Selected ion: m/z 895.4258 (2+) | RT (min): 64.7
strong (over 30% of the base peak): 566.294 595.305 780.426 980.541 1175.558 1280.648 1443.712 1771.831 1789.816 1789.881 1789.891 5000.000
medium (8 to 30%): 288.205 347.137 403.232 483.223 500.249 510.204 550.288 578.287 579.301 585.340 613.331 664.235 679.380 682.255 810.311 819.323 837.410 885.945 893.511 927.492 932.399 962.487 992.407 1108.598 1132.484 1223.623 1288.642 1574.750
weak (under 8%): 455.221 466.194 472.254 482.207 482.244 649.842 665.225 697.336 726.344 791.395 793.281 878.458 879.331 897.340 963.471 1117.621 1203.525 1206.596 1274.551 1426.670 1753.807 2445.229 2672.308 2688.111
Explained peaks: 288.205 y(2); 403.232 y(3); 566.294 y(4); 679.380 y(5); 780.426 y(6); 893.511 y(7); 980.541 y(8); 1108.598 y(9); 1223.623 y(10); 1280.648 y(11); 1443.712 y(12); 1574.750 y(13); 347.137 b(3); 510.204 b(4); 682.255 b(6); 810.311 b(7); 897.340 b(8); 1206.596 y(10)-NH3; 1426.670 y(12)-NH3; 664.235 b(6)-H2O; 665.225 b(6)-NH3; 793.281 b(7)-NH3; 879.331 b(8)-H2O; 992.407 b(9)-H2O; 482.207 a(4)
Matches:
1. NTMYGDQSITLYDIR - 99%
Mods: none
Elemental formula: C77H120N20O27S
Precursor error: +1.0 ppm
Explained intensity: 41%
Bond coverage: 12 of 14
Neutral mass: 1788.837 Da
Order not shown by the fragments: N1-T2, I14-R15

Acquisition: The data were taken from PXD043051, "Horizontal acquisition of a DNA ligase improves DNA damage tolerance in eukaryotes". Derived from Adineta vaga. Protein cleavage by trypsin. Measured on timsTOF Pro.